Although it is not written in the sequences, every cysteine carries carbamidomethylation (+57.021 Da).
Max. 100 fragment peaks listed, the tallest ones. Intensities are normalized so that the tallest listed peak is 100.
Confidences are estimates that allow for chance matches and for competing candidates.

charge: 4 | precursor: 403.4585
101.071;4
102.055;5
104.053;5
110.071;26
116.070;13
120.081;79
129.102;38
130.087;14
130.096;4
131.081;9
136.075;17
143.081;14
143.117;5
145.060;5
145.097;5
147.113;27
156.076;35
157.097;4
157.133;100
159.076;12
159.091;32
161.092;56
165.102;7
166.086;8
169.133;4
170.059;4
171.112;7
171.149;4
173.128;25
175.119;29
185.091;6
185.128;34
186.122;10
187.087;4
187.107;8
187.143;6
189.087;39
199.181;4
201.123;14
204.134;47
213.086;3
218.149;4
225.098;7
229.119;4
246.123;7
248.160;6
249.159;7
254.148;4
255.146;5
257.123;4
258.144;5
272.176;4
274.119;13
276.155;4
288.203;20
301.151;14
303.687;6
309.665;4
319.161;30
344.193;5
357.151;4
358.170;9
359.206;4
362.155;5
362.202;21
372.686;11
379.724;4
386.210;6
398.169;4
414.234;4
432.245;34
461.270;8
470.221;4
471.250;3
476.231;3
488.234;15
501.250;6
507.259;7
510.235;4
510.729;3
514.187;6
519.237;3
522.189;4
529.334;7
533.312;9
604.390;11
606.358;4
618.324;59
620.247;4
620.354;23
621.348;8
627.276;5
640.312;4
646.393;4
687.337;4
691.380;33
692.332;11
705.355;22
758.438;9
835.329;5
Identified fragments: 147.113 is y1 +K, 204.134 is y2 +G, 362.202 is y4 +GT, 461.270 is y5 +V, 758.438 is y8 +PSI, 379.724 is y8²⁺, 640.312 is y12²⁺, 476.231 is y13³⁺ +F, 185.128 is b2 +AI, 519.237 is b9²⁺, 129.102 is y1-H2O, 130.087 is y1-NH3, 186.122 is y2-H2O, 187.107 is y2-NH3, 344.193 is y4-H2O, 157.133 is a2, 258.144 is int(VGT), 362.155 is int(SHH), 522.189 is int(CSHH), 110.071 is H immonium, 120.081 is F immonium
Proposed sequence: AIFCSHHPSIVGTGK, probability 0.99
Mods: only the fixed ones
Theoretical neutral mass: 1609.8035 Da
Explained intensity: 35%
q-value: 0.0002
Order not fixed by the main ion series: A1-I2, C4-H7, P8-S9, G12-T13

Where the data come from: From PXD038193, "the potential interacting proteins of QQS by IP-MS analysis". The sample was prepared from Arabidopsis thaliana. The protein sample was treated with trypsin for digestion. Recorded with HCD fragmentation (instrument: LTQ).